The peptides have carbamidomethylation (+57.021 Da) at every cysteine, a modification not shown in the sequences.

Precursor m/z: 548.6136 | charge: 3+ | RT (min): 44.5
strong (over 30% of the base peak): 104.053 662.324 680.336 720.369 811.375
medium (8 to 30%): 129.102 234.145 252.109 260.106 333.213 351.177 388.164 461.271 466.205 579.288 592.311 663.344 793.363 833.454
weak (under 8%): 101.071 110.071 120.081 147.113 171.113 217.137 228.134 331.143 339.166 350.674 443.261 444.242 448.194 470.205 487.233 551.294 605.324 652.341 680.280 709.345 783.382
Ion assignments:
147.113  y1 +K
234.145  y2 +S
333.213  y3 +V
461.271  y4 +Q
592.311  y5 +M
663.344  y6 +A
720.369  y7 +G
833.454  y8 +L
252.109  b3 +GGH
351.177  b4 +V
466.205  b5 +D
579.288  b6 +L
680.336  b7 +T
811.375  b8 +M
129.102  y1-H2O
443.261  y4-H2O
444.242  y4-NH3
448.194  b5-H2O
662.324  b7-H2O
793.363  b8-H2O
551.294  a6
652.341  a7
783.382  a8
171.113  int. LG
228.134  int. QV
260.106  int. MQ
331.143  int. AMQ
388.164  int. GAMQ
101.071  immonium Q
104.053  immonium M
110.071  immonium H
Sequence: GGHVDLTMLGAMQVSK (0.99)
Modifications: none | Share of listed intensity explained: 92% | Cleavages seen: 13 of 15 | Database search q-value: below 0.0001 | Protein: Succinyl-CoA:3-ketoacid coenzyme A transferase 1, mitochondrial (OXCT1, P55809) | Species: Homo sapiens | Residues the ladder does not order: G1-H3

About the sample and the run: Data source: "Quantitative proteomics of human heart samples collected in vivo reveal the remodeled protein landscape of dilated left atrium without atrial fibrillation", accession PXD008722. The sample was prepared from Homo sapiens. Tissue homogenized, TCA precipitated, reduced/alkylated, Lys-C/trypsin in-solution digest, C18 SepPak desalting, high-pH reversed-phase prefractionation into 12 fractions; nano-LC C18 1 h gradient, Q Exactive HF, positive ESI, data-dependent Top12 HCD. The sample: material: right atrium biopsy; clinical group: mitral valve regurgitation; fraction: 5. Enzyme used for proteolysis: trypsin. Peptides were fragmented with HCD.